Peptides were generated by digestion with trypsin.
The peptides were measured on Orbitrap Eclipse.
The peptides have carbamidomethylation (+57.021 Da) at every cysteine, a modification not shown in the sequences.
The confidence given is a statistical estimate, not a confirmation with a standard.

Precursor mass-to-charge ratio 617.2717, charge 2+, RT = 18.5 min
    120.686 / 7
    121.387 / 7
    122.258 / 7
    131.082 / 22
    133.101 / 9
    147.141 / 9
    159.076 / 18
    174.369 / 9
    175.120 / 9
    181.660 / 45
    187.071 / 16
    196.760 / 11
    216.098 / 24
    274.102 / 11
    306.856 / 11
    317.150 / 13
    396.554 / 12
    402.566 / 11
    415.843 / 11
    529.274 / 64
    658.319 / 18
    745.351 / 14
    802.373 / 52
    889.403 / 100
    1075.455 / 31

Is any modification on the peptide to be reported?
No modification to report.

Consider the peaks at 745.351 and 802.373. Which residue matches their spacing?
The gap is 57.022, which matches glycine (G), residue mass 57.021.

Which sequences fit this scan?
SAGESGSEPAGER
Certainty: 99%

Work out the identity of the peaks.
y9+ 889.403, y5+ 529.274, y8+ 802.373, y11+ 1075.455, b3+ 216.098, a2+ 131.082, b2+ 159.076, y6+ 658.319, GE internal 187.071, y7+ 745.351, GES internal 274.102, y1+ 175.120

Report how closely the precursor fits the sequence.
The calculated m/z is 617.2707, so the error is +1.6 ppm.

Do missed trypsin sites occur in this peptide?
Zero.

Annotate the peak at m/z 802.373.
The ion at m/z 802.373 is y8+, corresponding to the last 8 residues (GSEPAGER), charge 1+.

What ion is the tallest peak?
You are looking at y9+ at m/z 889.403, which corresponds to the last 9 residues (SGSEPAGER), charge 1+.